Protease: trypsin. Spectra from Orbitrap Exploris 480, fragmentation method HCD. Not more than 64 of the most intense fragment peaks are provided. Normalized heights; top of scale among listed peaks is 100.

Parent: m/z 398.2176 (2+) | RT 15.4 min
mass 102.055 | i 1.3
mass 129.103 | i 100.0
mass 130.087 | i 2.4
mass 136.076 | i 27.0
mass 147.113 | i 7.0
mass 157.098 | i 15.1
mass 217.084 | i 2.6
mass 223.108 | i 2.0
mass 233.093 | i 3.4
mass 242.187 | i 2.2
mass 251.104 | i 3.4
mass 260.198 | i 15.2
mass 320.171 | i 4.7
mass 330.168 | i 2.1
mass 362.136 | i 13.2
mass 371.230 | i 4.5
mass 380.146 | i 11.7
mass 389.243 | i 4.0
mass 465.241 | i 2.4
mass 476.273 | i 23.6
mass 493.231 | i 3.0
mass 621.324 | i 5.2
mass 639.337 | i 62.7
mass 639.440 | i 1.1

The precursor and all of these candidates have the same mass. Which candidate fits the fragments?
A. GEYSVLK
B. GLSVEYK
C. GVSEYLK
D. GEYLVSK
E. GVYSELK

Option E: GVYSELK.

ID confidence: high, 99%
Ion assignments: 129.10 (a2); 639.34 (y5); 136.08 (imm(Y)); 476.27 (y4); 260.20 (y2); 157.10 (b2); 362.14 (int YSE-H2O); 380.15 (int YSE); 147.11 (y1); 621.32 (y5-H2O); 320.17 (y5^2); 371.23 (y3-H2O); 389.24 (y3); 251.10 (int YS); 233.09 (int YS-H2O); 493.23 (int YSEL); 217.08 (int SE); 130.09 (y1-NH3); 242.19 (y2-H2O); 330.17 (int SEL); 223.11 (int YS-CO); 102.06 (imm(E))